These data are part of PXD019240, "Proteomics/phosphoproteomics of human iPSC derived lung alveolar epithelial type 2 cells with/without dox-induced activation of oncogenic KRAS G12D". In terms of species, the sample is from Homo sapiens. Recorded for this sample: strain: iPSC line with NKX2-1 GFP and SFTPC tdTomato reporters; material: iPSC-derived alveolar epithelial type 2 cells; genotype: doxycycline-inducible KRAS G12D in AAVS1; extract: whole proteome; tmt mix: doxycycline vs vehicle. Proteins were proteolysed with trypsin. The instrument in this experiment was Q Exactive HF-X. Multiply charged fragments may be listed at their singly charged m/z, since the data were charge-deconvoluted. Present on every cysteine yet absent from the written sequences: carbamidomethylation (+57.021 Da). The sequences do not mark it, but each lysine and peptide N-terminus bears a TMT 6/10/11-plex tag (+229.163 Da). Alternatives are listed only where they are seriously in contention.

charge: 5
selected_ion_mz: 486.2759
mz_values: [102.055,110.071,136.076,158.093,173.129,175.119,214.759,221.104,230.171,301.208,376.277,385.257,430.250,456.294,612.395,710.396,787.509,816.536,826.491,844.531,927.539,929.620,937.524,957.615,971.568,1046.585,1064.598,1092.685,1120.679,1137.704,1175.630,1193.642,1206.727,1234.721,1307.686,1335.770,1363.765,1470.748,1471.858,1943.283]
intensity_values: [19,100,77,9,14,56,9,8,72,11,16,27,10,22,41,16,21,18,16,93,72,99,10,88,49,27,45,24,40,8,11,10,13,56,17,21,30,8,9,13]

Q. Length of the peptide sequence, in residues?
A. 17 amino acid residues.

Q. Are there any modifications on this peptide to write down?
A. None.

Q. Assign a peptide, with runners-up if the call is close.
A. AEKGLYNEHTVDRAPLR, 99%

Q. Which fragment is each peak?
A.
102.055  imm E
110.071  imm H
136.076  imm Y
158.093  y_1-NH3
175.119  y_1
230.171  cleaved tag
301.208  b_1
385.257  y_3
430.250  b_2
456.294  y_4
612.395  y_5
710.396  y_6-NH3
787.509  b_3
816.536  a_4
826.491  y_7
844.531  b_4
927.539  y_8
929.620  a_5
957.615  b_5
1046.585  y_9-H2O
1064.598  y_9
1092.685  a_6
1120.679  b_6
1175.630  y_10-H2O
1193.642  y_10
1206.727  a_7
1234.721  b_7
1307.686  y_11
1335.770  a_8
1363.765  b_8
1470.748  y_12

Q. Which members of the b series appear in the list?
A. b1, b2, b3, b4, b5, b6, b7 and b8.

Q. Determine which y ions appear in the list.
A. y1, y3, y4, y5, y7, y8, y9, y10, y11 and y12.

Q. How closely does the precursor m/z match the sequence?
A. From the calculated m/z, 486.2760, an error of -0.2 ppm follows.

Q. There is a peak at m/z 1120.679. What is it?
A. The peak at m/z 1120.679 comes from b_6, that is, the first 6 residues (AEKGLY), charge 1+.